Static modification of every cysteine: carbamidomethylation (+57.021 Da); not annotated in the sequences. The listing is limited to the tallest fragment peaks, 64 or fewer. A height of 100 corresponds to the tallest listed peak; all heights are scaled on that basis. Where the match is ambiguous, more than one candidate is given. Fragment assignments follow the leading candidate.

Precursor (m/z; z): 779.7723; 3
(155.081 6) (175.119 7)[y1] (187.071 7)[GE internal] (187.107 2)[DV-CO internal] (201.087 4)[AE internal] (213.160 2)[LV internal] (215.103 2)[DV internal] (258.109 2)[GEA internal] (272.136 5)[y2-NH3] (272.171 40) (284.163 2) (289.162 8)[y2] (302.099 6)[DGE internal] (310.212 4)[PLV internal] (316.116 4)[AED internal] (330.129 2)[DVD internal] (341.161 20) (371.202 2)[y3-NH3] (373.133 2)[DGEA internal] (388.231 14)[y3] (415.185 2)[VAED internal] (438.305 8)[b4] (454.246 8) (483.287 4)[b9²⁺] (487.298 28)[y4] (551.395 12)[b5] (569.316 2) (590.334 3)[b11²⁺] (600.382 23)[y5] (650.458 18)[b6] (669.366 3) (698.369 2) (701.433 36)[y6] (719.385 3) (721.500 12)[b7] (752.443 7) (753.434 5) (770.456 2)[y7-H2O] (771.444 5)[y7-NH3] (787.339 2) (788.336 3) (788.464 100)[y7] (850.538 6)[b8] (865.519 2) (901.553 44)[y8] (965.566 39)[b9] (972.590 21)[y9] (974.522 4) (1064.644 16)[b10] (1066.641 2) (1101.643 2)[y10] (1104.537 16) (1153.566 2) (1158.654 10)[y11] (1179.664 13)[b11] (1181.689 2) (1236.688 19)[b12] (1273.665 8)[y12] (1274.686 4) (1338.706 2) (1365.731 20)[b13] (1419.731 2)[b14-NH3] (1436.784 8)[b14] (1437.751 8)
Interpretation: KPLVIVAEDVDGEALSTLVVNR [high, 99%]
Monoisotopic mass: 2336.2951 Da
Precursor mass error: -0.0 ppm
Explained intensity: 79%
Bond coverage: 18 of 21
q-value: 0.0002
Residues whose order the peaks leave open: K1-V4

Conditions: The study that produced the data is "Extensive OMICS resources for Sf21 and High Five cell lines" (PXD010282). Species in the dataset: Spodoptera frugiperda and Trichoplusia ni. Conditions of this sample: strain: High Five; material: cells; extract: tryptic peptides, high pH reversed-phase prefractionated; method: MaxQuant Andromeda peak list, HCD FTMS. Peptides were produced with trypsin as the protease. Fragment m/z values are singly charged equivalents where a charge could be assigned, and as recorded otherwise.